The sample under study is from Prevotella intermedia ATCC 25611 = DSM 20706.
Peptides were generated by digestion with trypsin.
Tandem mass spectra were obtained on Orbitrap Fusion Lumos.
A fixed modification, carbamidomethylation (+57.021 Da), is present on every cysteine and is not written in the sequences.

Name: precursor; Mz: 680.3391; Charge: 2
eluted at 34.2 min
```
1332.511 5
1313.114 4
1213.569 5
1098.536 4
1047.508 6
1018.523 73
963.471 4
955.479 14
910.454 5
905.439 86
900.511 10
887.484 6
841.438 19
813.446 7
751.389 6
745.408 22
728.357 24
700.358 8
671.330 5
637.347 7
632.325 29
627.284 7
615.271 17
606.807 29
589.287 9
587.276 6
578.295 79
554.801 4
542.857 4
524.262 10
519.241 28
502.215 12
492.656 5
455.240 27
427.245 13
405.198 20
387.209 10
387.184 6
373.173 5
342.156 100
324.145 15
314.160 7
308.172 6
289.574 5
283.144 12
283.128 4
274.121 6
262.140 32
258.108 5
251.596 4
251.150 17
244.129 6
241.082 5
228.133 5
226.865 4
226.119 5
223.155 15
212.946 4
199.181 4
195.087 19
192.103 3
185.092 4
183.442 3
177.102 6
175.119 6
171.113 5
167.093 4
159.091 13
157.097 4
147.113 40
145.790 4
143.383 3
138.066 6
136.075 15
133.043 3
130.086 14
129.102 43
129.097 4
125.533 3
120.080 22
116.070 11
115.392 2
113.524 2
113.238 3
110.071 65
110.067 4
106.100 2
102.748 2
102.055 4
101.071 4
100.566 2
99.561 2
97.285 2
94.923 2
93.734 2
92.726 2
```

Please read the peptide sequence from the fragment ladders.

In neutral form, the 2+ precursor at m/z 680.3391 has a mass of 1358.664 Da.

Starting from water plus a proton (19.018), the y series reads from the C-terminus:
y1 147.113: +128.095 = K
y2 262.140: +115.027 = D
y3 405.198: +143.058 = E(+14.02)
y4 519.241: +114.043 = N
y5 632.325: +113.084 = L/I
y6 745.408: +113.083 = L/I
y7 905.439: +160.031 = C(+57.02)
y8 1018.523: +113.084 = L/I
How far from the last y ion to MH+? 341.15 = a gap that this step does not resolve

b ions read from the N-terminal end; the starting point is a proton (1.007):
b? 342.156: +341.149 = a gap that this step does not resolve
b? 455.240: +113.084 = L/I
b? 615.271: +160.031 = C(+57.02)
b? 728.357: +113.086 = L/I
b? 841.438: +113.081 = L/I
b? 955.479: +114.041 = N
b? 1098.536: +143.057 = E(+14.02)
b? 1213.569: +115.033 = D
Going from the last b ion to the whole peptide (MH+ minus water): 128.09 = K

The steps fix {341.149}LCLLNE[+14.0157]DK, where a mass stands for residues that they leave open. L = Leu or Ile.

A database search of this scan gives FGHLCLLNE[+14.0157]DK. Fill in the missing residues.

341.149: FGH, 341.149 by calculation
Calculated mass 1358.665 Da; observed 1358.664 Da.

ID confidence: fairly high
Ions assigned: imm H = 110.071, imm F = 120.080, y1-H2O = 129.102, y1-NH3 = 130.086, imm C(cam) = 133.043, y1 = 147.113, int. GH-CO = 167.093, a2 = 177.102, int. GH = 195.087, int. HL-CO = 223.155, int. LN = 228.133, y2-H2O = 244.129, int. HL = 251.150, int. NE[+14.0157] = 258.108, y2 = 262.140, int. LC = 274.121, int. GHL = 308.172, a3 = 314.160, b3-H2O = 324.145, b3 = 342.156, y3-H2O = 387.184, int. LCL = 387.209, y3 = 405.198, a4 = 427.245, b4 = 455.240, y4-NH3 = 502.215, y4 = 519.241, int. HLCL = 524.262, y9(2+) = 578.295, a5 = 587.276, y10(2+) = 606.807, b5 = 615.271, y5 = 632.325, prec-H2O(2+) = 671.330, a6 = 700.358, b6 = 728.357, y6 = 745.408, a7 = 813.446, b7 = 841.438, y7 = 905.439, b8 = 955.479, y8 = 1018.523, b9 = 1098.536, b10 = 1213.569